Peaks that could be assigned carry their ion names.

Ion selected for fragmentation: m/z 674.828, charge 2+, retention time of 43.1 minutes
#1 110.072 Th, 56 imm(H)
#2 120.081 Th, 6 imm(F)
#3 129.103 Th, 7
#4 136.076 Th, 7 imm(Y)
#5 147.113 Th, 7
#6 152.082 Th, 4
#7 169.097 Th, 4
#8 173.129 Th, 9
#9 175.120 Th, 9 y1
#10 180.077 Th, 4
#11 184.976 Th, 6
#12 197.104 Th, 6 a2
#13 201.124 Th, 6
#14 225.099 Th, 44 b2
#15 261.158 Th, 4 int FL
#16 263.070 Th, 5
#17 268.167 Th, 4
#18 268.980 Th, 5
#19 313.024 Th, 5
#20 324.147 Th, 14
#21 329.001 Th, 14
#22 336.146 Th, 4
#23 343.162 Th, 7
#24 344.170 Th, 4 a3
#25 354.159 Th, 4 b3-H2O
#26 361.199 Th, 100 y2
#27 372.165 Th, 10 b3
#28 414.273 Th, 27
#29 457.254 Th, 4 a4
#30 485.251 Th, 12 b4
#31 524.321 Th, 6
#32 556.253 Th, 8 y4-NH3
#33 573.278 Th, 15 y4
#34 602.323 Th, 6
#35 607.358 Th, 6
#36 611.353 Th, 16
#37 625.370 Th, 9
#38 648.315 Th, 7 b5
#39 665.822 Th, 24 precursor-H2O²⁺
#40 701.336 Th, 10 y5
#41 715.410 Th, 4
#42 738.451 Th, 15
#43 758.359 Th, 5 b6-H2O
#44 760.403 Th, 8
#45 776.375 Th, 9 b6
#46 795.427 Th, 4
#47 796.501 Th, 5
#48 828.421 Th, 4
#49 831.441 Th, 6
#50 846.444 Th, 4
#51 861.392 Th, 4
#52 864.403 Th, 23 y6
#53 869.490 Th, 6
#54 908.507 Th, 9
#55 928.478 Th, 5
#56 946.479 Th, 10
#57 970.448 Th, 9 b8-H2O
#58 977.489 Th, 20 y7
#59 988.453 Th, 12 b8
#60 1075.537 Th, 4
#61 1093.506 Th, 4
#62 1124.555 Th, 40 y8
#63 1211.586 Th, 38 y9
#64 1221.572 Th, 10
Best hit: HSFLYQPDWR - confident
Mods: none
Chemical formula: C64H85N17O16
Intensity explained: 64%
Source protein: Squalene synthase (FDFT1, P37268)
Residues: 101-110
Organism: Homo sapiens
Observed mass: 1347.641 Da
Stretches of unproven order: P7-D8

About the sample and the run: The sample was sourced from Homo sapiens. MS2 fragmentation method: HCD.